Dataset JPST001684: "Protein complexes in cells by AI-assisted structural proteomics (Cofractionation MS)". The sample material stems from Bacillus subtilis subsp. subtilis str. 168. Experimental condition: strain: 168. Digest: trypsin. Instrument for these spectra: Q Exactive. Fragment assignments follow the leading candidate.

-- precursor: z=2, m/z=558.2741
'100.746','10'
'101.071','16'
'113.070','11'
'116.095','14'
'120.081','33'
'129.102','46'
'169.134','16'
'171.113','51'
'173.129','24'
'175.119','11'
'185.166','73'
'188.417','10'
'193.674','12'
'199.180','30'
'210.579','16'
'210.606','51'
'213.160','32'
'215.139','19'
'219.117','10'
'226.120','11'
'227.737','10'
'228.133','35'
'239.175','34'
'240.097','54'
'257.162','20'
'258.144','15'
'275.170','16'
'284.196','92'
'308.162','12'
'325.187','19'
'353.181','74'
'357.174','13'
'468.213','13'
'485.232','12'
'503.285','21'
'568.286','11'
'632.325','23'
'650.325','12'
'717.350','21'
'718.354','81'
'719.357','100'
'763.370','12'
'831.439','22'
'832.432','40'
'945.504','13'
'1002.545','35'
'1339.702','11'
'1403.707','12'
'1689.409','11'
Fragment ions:
y2 +QK: 275.170
y4 +LD: 503.285
y5 +E: 632.325
y6 +M: 763.370
b2 +[Gln->pyro-Glu]-QQ: 240.097
b3 +L: 353.181
y1-H2O: 129.102
y2-H2O: 257.162
y2-NH3: 258.144
a3: 325.187
imm. Q: 101.071
Leading candidate: [Gln->pyro-Glu]-QQLMELDQK, high
PTMs: cyclisation to pyroglutamate on the N-terminus
Formula: C47H78N12O17S
Calculated mass: 1114.5329 Da
Mass error: +0.7 ppm
Intensity explained: 24%
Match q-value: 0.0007
From protein: Single-stranded-DNA-specific exonuclease RecJ (recJ, O32044)
Species: Bacillus subtilis
Precursor neutral mass: 1114.534 Da